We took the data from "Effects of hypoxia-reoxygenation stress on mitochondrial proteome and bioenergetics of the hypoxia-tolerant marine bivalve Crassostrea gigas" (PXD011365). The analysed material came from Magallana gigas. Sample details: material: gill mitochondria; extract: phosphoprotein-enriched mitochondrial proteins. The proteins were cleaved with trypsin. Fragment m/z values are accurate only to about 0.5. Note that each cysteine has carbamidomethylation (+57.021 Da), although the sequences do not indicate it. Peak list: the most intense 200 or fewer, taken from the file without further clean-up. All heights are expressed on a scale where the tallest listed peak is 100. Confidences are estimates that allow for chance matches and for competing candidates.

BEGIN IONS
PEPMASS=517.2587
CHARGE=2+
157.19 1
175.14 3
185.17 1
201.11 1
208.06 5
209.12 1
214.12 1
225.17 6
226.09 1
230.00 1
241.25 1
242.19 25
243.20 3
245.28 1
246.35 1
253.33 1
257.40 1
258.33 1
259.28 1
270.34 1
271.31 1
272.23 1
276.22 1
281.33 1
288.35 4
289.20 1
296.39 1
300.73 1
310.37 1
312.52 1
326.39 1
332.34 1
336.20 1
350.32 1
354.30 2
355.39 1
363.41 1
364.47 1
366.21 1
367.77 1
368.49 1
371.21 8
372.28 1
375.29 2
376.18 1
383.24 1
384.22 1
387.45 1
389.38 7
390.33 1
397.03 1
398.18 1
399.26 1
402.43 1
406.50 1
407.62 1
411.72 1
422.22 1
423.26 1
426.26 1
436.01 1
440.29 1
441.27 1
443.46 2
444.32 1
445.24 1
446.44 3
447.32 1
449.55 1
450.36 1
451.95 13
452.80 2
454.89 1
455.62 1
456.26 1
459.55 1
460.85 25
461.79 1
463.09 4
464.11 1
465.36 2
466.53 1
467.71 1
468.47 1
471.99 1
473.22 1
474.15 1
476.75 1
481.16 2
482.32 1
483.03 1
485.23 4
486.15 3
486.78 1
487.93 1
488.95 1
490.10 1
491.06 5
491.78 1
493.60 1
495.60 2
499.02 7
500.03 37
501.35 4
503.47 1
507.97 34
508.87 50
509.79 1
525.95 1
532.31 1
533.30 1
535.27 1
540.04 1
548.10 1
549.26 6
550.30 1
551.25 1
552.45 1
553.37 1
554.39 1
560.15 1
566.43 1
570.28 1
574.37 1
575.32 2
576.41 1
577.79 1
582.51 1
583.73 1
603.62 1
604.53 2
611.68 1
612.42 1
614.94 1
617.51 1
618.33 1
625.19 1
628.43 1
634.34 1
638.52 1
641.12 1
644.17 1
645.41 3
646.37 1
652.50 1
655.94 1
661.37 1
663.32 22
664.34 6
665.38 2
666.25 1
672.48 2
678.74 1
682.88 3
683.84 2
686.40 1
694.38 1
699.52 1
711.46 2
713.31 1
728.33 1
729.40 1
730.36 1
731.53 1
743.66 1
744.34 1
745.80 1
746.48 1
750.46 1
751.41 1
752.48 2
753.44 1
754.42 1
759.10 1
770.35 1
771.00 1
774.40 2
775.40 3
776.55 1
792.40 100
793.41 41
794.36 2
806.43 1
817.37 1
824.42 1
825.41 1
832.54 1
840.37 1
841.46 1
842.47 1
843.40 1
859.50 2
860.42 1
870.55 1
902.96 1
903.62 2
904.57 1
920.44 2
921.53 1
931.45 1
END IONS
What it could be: {"LQENCTIR": 0.99}
Modified residues: only the fixed ones
Chemical formula: C41H72N14O15S
Matched intensity: 56%
Cleavages seen: 7 of 7
Precursor neutral mass: 1032.503 Da
Ion assignments: y1 (175.14) | b2-NH3 (225.17) | b2 (242.19) | y2 (288.35) | b3-NH3 (354.30) | b3 (371.21) | b3 13C (372.28) | y3 (389.38) | y3 13C (390.33) | y7-H2O²⁺ (451.95) | y7²⁺ (460.85) | b4 (485.23) | precursor-H2O²⁺ (507.97) | y4 (549.26) | y4 13C (550.30) | y5 (663.32) | y5 13C (664.34) | y6-NH3 (775.40) | y6-NH3 13C (776.55) | y6 (792.40) | y6 13C (793.41) | b7 (859.50) | b7 13C (860.42) | y7 (920.44) | y7 13C (921.53)